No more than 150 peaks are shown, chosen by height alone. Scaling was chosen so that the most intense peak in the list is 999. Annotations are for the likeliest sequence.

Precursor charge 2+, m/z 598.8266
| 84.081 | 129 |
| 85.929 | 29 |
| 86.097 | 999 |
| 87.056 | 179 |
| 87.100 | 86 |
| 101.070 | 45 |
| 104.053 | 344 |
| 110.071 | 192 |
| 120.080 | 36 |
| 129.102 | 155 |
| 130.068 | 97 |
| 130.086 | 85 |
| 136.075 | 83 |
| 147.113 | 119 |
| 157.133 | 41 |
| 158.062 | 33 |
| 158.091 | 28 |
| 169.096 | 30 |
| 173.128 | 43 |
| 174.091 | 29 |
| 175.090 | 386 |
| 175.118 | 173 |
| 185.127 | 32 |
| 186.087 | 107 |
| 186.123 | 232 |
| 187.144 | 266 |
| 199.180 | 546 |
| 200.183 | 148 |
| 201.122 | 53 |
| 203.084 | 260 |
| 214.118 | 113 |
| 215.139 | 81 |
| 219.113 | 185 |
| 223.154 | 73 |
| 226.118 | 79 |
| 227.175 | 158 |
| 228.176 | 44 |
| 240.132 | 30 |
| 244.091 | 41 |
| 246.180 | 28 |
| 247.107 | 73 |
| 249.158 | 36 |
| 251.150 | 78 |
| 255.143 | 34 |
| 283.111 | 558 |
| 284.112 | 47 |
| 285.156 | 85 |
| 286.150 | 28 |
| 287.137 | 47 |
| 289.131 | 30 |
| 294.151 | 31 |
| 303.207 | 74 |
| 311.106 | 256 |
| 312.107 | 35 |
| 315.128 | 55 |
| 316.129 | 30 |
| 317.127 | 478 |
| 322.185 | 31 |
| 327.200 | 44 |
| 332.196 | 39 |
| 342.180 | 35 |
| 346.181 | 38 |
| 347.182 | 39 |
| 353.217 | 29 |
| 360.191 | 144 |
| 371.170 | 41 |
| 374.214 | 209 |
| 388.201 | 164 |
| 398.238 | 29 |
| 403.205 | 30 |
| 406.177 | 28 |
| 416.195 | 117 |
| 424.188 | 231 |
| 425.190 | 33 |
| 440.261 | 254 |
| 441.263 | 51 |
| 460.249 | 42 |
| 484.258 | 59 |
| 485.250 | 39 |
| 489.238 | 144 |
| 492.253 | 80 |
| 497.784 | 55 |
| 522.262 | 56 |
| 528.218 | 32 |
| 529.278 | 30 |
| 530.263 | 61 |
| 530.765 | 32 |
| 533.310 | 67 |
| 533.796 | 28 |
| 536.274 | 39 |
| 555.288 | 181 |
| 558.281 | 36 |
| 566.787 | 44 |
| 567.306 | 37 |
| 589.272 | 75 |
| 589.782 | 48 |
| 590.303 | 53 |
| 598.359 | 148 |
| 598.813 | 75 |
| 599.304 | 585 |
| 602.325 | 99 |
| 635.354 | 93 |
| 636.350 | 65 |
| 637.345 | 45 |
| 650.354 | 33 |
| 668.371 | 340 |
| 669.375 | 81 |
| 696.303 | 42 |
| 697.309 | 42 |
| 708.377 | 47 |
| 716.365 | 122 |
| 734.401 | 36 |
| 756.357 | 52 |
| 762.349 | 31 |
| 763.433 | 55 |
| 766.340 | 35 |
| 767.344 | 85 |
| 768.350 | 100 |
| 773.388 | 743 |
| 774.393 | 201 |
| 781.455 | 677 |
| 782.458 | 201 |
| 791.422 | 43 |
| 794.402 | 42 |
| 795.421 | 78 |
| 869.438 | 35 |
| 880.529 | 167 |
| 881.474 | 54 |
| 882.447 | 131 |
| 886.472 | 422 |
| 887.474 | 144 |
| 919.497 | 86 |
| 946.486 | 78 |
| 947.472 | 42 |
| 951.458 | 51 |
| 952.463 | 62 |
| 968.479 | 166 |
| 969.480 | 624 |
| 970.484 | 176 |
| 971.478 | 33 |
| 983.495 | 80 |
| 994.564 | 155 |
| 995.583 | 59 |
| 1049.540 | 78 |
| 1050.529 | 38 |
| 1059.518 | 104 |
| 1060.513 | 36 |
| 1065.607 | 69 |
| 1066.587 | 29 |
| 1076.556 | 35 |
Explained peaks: 147.113 [y1], 246.180 [y2], 303.207 [y3], 440.261 [y4], 555.288 [y5], 668.371 [y6], 781.455 [y7], 880.529 [y8], 994.564 [y9], 497.784 [y9 2+], 1065.607 [y10], 533.310 [y10 2+], 203.084 [b2], 317.127 [b3], 416.195 [b4], 529.278 [b5], 951.458 [b9], 1050.529 [b10], 129.102 [y1-H2O], 130.086 [y1-NH3], 650.354 [y6-H2O], 763.433 [y7-H2O], 175.090 [a2], 289.131 [a3], 388.201 [a4], 590.303 [parent-NH3 2+], 285.156 [internal ANV], 327.200 [internal NVL], 398.238 [internal ANVL], 84.081 [Imm-K-NH3], 86.097 [Imm-L/I], 87.056 [Imm-N], 104.053 [Imm-M], 110.071 [Imm-H], 87.100 [Imm-L/I isotope], 441.263 [y4 isotope], 669.375 [y6 isotope], 782.458 [y7 isotope]
Proposed peptides:
- MANVLLDHGVK (near certain, 99%)
Modifications: none | Chemical formula: C52H89N15O15S | Calculated mass: 1195.6383 Da | Mass error: +0.3 ppm | Matched intensity: 37% | Bonds covered: 10 of 10 | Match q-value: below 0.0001 | Residues the ladder does not order: none

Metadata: This sample is of Maribacter sp. MAR_2009_72 origin. The sample: strain: MAR_2009_72 (DSM 29384); material: cells; medium: HaHa_100V with 0.3 g/L casamino acids; treatment: galactose; dose: 2 g/L; time: harvest at OD600 0.25. Protease used: trypsin. The measurements used Q Exactive HF as the mass spectrometer and HCD for fragmentation.